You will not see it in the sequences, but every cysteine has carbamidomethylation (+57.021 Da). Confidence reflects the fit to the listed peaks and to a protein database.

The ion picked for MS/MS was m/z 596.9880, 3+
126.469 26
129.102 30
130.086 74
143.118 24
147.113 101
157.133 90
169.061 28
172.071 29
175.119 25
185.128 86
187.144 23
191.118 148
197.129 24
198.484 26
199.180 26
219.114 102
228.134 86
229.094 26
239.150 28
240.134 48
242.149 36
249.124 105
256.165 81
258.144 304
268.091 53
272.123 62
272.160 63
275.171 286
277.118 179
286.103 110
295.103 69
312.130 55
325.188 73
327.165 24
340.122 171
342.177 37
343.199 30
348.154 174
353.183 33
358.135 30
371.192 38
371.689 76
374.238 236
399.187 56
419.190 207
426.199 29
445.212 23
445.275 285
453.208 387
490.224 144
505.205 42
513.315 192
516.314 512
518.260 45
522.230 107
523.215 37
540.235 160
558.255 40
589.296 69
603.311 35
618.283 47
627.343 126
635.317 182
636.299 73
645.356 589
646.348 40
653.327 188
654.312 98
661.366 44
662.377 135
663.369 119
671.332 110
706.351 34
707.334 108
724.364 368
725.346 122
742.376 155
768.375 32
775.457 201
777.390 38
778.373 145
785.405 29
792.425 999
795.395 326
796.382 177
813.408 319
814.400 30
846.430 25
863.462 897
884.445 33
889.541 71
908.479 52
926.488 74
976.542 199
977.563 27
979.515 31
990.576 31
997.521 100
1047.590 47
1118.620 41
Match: EGGNLSLAALAFEAAVQK, probability 0.99
Formula: C79H129N21O26 | Monoisotopic mass: 1787.9418 Da | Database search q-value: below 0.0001 | Source protein: Peroxisomal targeting signal receptor (SMACR_00490, A0A8S8ZX72) | Measured neutral mass: 1787.942 Da
Peaks accounted for: y1-H2O+ = 129.102 | y1-NH3+ = 130.086 | y1+ = 147.113 | int LA-CO = 157.133 | b2-H2O+ = 169.061 | int GN = 172.071 | int LA = 185.128 | int AF-CO = 191.118 | int AF = 219.114 | int NL = 228.134 | int GGN = 229.094 | int AAV = 242.149 | int FE-CO = 249.124 | int LAA = 256.165 | y2-NH3+ = 258.144 | int EAA = 272.123 | int SLA = 272.160 | y2+ = 275.171 | int FE = 277.118 | b4-H2O+ = 340.122 | int GGNL = 342.177 | int SLAA = 343.199 | int AFE = 348.154 | b4+ = 358.135 | int EAAV = 371.192 | y3+ = 374.238 | int AFEA = 419.190 | y4+ = 445.275 | b5-H2O+ = 453.208 | y5+ = 516.314 | b6-H2O+ = 540.235 | b6+ = 558.255 | y6-H2O+ = 627.343 | y6+ = 645.356 | b7-H2O+ = 653.327 | b7-NH3+ = 654.312 | b7+ = 671.332 | b8-H2O+ = 724.364 | b8-NH3+ = 725.346 | b8+ = 742.376 | y7+ = 792.425 | b9-H2O+ = 795.395 | b9-NH3+ = 796.382 | b9+ = 813.408 | y8-NH3+ = 846.430 | y8+ = 863.462 | b10-H2O+ = 908.479 | b10+ = 926.488 | y9+ = 976.542 | b11-H2O+ = 979.515 | b11+ = 997.521 | y10+ = 1047.590 | y11+ = 1118.620

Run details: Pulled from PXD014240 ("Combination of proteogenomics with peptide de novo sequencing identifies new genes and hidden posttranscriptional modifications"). The sample originates from Sordaria macrospora. Conditions of this sample: strain: R19027 (wild type); genotype: wild type; genome: PRJNA391581; material: mycelium; time: 7 days; medium: BMM liquid medium; method: trypsin digestion, pH 8. Proteins were subjected to digestion with trypsin.